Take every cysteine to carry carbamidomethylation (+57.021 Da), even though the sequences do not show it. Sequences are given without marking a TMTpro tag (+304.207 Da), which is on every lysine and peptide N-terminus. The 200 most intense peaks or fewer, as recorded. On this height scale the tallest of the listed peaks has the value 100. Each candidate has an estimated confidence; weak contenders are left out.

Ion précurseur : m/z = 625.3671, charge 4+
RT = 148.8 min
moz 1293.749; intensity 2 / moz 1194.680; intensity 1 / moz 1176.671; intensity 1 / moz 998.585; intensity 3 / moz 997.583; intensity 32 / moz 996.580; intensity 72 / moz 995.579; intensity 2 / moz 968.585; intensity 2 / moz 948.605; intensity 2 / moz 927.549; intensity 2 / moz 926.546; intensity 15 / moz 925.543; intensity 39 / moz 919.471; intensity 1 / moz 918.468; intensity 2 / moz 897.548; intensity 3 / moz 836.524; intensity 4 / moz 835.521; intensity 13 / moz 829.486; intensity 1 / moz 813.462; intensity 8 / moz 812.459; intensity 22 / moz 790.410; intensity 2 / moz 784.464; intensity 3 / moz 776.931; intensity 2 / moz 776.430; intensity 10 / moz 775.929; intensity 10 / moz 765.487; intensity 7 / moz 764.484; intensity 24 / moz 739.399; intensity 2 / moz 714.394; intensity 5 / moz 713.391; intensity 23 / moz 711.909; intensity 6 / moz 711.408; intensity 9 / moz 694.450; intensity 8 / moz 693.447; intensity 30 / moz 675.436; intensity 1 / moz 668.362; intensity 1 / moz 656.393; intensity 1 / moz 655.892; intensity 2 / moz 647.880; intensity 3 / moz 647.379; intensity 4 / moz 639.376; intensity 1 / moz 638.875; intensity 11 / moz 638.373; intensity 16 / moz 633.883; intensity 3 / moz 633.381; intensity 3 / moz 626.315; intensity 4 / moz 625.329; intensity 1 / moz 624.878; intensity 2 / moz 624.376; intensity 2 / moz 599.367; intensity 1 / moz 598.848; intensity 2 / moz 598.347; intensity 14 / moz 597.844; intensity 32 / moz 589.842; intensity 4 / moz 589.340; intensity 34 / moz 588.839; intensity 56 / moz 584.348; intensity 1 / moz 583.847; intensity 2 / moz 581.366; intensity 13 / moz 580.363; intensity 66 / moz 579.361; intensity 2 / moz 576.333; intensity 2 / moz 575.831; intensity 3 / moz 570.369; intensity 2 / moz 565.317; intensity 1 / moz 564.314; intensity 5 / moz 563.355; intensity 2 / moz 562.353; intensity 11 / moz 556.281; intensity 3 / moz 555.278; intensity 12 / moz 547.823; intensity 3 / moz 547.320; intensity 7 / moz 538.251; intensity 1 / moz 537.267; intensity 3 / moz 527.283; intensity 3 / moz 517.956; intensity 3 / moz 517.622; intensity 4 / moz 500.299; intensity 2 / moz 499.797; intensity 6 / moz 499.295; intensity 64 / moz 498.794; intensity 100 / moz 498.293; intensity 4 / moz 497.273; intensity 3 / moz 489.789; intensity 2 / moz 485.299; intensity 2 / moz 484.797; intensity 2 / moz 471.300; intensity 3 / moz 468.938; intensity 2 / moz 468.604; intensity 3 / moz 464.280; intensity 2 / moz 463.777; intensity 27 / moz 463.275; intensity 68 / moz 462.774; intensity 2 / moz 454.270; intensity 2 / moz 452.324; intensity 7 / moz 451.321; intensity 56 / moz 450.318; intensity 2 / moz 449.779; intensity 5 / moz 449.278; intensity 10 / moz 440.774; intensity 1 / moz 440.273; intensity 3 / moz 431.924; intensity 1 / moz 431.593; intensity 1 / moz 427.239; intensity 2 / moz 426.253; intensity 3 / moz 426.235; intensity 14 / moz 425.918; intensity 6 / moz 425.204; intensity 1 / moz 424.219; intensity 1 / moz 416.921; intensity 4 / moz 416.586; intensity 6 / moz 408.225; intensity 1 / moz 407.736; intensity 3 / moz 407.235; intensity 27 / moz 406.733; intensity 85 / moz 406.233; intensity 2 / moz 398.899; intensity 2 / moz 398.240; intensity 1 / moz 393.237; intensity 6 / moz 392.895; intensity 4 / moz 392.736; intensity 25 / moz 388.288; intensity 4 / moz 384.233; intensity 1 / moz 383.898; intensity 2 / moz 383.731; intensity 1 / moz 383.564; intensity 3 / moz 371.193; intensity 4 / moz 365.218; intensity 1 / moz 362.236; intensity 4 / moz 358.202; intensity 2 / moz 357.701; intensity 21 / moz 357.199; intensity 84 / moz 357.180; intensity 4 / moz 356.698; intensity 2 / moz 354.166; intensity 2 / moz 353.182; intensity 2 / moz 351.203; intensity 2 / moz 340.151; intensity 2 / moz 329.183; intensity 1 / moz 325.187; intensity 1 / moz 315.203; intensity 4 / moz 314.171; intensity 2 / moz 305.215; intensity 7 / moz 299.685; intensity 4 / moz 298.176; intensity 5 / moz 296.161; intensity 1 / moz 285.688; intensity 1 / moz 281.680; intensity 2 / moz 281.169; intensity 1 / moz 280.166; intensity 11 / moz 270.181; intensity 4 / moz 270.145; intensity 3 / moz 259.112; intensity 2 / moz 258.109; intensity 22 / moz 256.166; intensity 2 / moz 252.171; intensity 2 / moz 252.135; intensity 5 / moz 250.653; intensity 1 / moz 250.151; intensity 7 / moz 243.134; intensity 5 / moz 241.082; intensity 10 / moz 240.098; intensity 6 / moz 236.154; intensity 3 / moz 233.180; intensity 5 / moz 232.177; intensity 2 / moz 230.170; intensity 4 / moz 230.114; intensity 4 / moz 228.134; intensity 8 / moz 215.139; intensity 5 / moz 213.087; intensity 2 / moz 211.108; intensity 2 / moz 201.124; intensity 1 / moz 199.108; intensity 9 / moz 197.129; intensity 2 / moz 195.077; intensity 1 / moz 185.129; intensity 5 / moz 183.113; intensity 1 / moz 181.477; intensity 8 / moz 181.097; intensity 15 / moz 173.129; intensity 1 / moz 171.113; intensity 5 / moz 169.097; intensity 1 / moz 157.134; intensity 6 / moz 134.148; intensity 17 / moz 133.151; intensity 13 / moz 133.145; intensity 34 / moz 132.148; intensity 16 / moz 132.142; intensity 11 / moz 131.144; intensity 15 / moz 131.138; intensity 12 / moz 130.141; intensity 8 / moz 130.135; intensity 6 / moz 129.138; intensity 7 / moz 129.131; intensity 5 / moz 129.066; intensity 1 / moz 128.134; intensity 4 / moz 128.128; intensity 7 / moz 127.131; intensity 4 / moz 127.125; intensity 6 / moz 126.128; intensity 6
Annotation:
y1 +K: 451.321
y2 +E: 580.363
y3 +L: 693.447
y4 +A: 764.484
y5 +A: 835.521
y6 +L: 948.605
b1 +G: 362.236
b2^2+ +H: 250.151
b3^2+ +V: 299.685
b4 +D: 713.391
b4^2+: 357.199
b5 +V: 812.459
b5^2+: 406.733
b6 +L: 925.543
b6^2+: 463.275
b7 +A: 996.580
b7^2+: 498.794
b8^2+ +P: 547.320
b9 +T: 1194.680
b9^2+: 597.844
b10 +V: 1293.749
b10^2+: 647.379
b11^2+ +Q: 711.408
b12^2+ +E: 775.929
y2-18: 562.353
y2-18^2+: 281.680
y3-18: 675.436
b6-18^2+: 454.270
b7-18^2+: 489.789
b9-18: 1176.671
b9-18^2+: 588.839
b10-18^2+: 638.373
a2: 471.300
a3: 570.369
a5: 784.464
a6: 897.548
a7: 968.585
internal LA-28: 157.134
internal AP: 169.097
internal PT-28: 171.113
internal TV-28: 173.129
internal PT-18: 181.097
internal TV-18: 183.113
internal LA: 185.129
internal PT: 199.108
internal TV: 201.124
internal EL-28: 215.139
internal VQ: 228.134
internal QE-28: 230.114
internal QE-18: 240.098
internal EL: 243.134
internal APT-18: 252.135
internal LAA: 256.166
internal QE: 258.109
internal APT: 270.145
internal PTV-18: 280.166
internal PTV: 298.176
internal VDV: 314.171
internal TVQ: 329.183
internal QEL-18: 353.182
internal VQE: 357.180
internal QEL: 371.193
internal PTVQ: 426.235
internal PTVQE: 555.278
internal PTVQEL: 668.362
tag ion: 305.215
reporter: 126.128
reporter: 127.125
reporter: 127.131
reporter: 128.128
reporter: 128.134
reporter: 129.131
reporter: 129.138
reporter: 130.135
reporter: 130.141
reporter: 131.138
reporter: 131.144
reporter: 132.142
reporter: 132.148
reporter: 133.145
reporter: 133.151
reporter: 134.148
b2^2+ 13C: 250.653
internal QE 13C: 259.112
internal PTV-18 13C: 281.169
b4^2+ 13C: 357.701
b4^2+ 13C2: 358.202
b5^2+ 13C: 407.235
b5^2+ 13C2: 407.736
internal PTVQ 13C: 427.239
y1 13C: 452.324
b6^2+ 13C: 463.777
b6^2+ 13C2: 464.280
b7^2+ 13C: 499.295
b7^2+ 13C2: 499.797
b7^2+ 13C3: 500.299
b8^2+ 13C: 547.823
internal PTVQE 13C: 556.281
y2-18 13C: 563.355
y2 13C: 581.366
b9-18^2+ 13C: 589.340
b9-18^2+ 13C2: 589.842
b9^2+ 13C: 598.347
b9^2+ 13C2: 598.848
b10-18^2+ 13C: 638.875
b10-18^2+ 13C2: 639.376
b10^2+ 13C: 647.880
y3 13C: 694.450
b11^2+ 13C: 711.909
b4 13C: 714.394
y4 13C: 765.487
b12^2+ 13C: 776.430
b12^2+ 13C2: 776.931
b5 13C: 813.462
y5 13C: 836.524
b6 13C: 926.546
b6 13C2: 927.549
b7 13C: 997.583
b7 13C2: 998.585
Plausible peptides:
- GHVDVLAPTVQELAALEK 0.99
Calculated monoisotopic mass: 2497.4401 Da
Error: -0.3 ppm
Explained intensity: 87%
Backbone bonds with an ion: 17 of 17
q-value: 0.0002
Taxon: Mus musculus
Observed mass: 2497.439 Da
Order not shown by the fragments: none

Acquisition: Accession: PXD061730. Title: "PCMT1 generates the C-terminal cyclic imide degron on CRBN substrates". The study's record names Homo sapiens and Mus musculus. For digestion, trypsin was used. Fragmentation by HCD; spectra measured on Orbitrap Eclipse.